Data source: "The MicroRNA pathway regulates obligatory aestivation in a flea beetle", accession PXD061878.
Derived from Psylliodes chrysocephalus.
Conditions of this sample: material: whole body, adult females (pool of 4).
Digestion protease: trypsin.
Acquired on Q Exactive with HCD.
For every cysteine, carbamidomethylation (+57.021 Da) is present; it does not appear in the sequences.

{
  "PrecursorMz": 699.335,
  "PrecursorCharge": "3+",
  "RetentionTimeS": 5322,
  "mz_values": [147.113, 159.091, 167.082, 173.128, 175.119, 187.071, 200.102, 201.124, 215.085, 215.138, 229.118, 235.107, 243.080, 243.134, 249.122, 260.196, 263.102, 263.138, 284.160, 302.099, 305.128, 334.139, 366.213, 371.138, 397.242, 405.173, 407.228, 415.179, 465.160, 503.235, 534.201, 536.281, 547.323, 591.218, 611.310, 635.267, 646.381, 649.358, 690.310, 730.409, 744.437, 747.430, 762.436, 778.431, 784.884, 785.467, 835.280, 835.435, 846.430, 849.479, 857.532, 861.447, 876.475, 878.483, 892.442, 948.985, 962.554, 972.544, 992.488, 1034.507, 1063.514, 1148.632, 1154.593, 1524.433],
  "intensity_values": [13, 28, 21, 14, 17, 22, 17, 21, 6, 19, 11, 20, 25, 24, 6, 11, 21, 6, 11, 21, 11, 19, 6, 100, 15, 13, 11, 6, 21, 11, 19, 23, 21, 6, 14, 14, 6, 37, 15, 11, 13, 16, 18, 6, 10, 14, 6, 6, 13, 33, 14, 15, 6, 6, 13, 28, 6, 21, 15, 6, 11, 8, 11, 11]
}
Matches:
  (pyro)-QMQYGEDLGELSLIEM(ox)LK (99%)
Chemical formula: C91H146N20O32S2 | Theoretical neutral mass: 2094.9853 Da | Observed mass: 2094.983 Da
Peaks accounted for:
- 147.113: y_1
- 260.196: y_2
- 407.228: y_3
- 536.281: y_4
- 649.358: y_5
- 762.436: y_6
- 849.479: y_7
- 962.554: y_8
- 1148.632: y_10
- 243.080: b_2
- 371.138: b_3
- 534.201: b_4
- 591.218: b_5
- 835.280: b_7
- 744.437: y_6-H2O
- 215.085: a_2
- 302.099: int(GED)
- 415.179: int(GEDL)
- 465.160: int(YGED)